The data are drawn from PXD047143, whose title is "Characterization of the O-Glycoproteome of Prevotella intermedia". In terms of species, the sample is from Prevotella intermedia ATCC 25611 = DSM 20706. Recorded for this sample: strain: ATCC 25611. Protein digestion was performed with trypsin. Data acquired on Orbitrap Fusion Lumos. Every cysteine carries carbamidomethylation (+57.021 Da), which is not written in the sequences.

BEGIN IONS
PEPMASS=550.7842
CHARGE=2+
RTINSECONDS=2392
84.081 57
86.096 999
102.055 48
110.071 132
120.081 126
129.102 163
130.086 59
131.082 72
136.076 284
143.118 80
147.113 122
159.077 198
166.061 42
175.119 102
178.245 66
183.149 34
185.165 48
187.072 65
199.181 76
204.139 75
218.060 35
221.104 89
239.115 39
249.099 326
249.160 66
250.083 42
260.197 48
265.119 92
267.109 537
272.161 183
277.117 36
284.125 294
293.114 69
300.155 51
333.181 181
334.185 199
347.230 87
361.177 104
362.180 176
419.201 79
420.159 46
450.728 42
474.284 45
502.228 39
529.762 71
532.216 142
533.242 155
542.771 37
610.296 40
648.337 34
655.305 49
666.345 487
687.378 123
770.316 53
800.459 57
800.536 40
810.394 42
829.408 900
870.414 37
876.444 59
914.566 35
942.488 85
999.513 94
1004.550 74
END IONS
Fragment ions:
- 84.081: immonium K-NH3
- 86.096: immonium L/I
- 120.081: immonium F
- 129.102: y1-H2O
- 130.086: y1-NH3
- 131.082: a2
- 136.076: immonium Y
- 147.113: y1
- 159.077: b2
- 260.197: y2
- 272.161: b3
- 347.230: y3
- 648.337: y6-H2O
- 666.345: y6
- 829.408: y7
- 942.488: y8
- 999.513: y9
Top candidate: TGIYN(+0.98)GFSIK (prob. 0.98)
PTMs: deamidation on N5; Formula: C51H77N11O16; Intensity explained: 48%; Bond coverage: 7 of 9; Order not fixed by the main ion series: N5-F7